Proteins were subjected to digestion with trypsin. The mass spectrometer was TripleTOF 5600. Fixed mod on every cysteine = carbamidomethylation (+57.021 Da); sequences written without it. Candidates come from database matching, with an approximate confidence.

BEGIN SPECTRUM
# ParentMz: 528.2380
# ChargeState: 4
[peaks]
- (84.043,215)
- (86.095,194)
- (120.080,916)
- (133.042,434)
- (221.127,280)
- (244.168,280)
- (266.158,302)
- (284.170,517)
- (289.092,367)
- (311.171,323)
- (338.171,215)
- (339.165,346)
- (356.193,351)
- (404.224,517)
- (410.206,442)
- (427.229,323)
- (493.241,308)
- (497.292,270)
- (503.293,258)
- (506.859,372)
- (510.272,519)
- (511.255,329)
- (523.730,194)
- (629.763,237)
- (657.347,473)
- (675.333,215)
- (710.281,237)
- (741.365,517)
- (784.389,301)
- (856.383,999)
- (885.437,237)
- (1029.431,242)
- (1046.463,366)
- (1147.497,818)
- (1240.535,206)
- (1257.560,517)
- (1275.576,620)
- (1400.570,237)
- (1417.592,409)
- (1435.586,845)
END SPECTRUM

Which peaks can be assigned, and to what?
284.170 y2 +HK; 497.292 y4 +NV; 741.365 y6 +DE; 856.383 y7 +D; 1046.463 y8 +W(kyn); 523.730 y8 2+; 1147.497 y9 +T; 1275.576 y10 +Q; 1435.586 y11 +C; 356.193 b3 +QNL; 427.229 b4 +A; 675.333 b6 +TF; 1029.431 y8-NH3; 1257.560 y10-H2O; 629.763 y10-NH3 2+; 1417.592 y11-H2O; 339.165 b3-NH3; 410.206 b4-NH3; 510.272 b5-H2O; 511.255 b5-NH3; 657.347 b6-H2O; 84.043 immonium E-H2O; 86.095 immonium L/I; 120.080 immonium F; 133.042 immonium C(cam)

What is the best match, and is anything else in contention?
QNLATFCQTW(kyn)DDENVHK
Estimated confidence: fairly high

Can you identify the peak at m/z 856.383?
What appears at m/z 856.383 is y7, namely the last 7 residues (DDENVHK), charge 1+.